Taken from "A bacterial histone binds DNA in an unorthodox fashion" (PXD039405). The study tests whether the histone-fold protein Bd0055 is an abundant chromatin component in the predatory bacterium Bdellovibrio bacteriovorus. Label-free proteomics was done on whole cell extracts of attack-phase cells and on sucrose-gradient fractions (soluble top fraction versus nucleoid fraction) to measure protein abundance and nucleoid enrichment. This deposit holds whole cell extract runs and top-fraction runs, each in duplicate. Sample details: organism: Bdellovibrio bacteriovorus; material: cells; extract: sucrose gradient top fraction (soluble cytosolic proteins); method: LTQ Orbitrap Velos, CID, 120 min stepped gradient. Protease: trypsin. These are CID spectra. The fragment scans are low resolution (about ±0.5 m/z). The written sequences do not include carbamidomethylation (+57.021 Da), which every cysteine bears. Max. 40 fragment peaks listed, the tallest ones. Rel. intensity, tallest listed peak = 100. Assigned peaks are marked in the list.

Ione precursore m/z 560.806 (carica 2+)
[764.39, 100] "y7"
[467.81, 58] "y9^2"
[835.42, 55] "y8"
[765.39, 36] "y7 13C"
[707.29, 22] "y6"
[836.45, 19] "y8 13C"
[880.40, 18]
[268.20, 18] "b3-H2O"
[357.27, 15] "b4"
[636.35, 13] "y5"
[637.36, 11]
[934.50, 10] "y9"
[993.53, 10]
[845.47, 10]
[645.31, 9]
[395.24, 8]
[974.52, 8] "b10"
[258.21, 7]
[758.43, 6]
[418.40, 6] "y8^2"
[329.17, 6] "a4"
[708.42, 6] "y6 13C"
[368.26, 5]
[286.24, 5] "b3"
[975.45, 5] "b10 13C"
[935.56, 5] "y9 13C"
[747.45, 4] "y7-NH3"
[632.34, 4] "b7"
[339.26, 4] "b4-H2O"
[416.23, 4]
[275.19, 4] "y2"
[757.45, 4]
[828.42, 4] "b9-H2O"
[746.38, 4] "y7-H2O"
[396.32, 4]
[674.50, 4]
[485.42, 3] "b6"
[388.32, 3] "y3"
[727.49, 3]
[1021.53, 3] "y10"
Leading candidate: VSVAGAM[Oxidation]TLQK (confidence 0.99)
Modified residues: oxidation on M7
Calculated monoisotopic mass: 1119.5958 Da
Intensity explained: 80%
Organism: Bdellovibrio bacteriovorus
Measured neutral mass: 1119.597 Da
Order taken from the database: none